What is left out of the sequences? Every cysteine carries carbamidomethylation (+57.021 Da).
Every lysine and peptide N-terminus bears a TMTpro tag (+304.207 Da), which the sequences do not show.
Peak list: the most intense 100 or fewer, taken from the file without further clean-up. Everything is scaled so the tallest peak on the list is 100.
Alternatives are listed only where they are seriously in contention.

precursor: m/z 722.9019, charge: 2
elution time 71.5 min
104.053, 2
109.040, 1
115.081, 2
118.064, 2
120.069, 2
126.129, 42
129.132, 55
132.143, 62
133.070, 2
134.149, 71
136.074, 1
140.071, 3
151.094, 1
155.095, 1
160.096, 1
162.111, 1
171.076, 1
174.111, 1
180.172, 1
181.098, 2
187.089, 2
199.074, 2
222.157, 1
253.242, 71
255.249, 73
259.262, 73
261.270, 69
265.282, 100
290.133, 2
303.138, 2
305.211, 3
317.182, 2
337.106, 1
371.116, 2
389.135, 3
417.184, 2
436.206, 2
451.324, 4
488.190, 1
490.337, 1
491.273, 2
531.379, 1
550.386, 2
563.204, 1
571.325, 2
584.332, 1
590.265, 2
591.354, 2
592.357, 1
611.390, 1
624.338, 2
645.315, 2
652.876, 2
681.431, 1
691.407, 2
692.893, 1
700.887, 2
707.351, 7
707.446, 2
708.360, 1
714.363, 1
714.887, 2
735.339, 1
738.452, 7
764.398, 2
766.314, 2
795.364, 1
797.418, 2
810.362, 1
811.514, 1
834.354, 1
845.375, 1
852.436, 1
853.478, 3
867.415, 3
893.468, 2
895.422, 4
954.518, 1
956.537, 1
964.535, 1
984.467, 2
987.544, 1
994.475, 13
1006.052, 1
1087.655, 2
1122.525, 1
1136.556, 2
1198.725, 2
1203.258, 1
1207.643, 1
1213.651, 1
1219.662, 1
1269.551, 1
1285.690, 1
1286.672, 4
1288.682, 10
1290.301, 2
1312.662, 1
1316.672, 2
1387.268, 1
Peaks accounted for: {"451.324": "y(1)+", "550.386": "y(2)+", "681.431": "y(3)+", "738.452": "y(4)+", "853.478": "y(5)+", "954.518": "y(6)+", "491.273": "b(2)+", "707.351": "b(4)+", "895.422": "b(6)+", "994.475": "b(7)+", "867.415": "a(6)+", "104.053": "imm. M", "305.211": "tag ion", "126.129": "reporter ion", "129.132": "reporter ion", "132.143": "reporter ion", "134.149": "reporter ion", "708.360": "b(4)+ 13C"}
Sequence: ADTDGMVK
How sure: weak
Precursor neutral mass: 1443.789 Da

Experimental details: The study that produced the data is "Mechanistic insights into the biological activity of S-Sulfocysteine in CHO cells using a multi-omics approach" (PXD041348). The sample comes from Cricetulus griseus. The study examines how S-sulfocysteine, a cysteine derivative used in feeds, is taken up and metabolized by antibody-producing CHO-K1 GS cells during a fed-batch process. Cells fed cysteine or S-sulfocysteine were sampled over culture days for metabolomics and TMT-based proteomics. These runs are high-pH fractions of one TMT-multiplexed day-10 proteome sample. Proteolysis: trypsin. Measured on timsTOF Pro.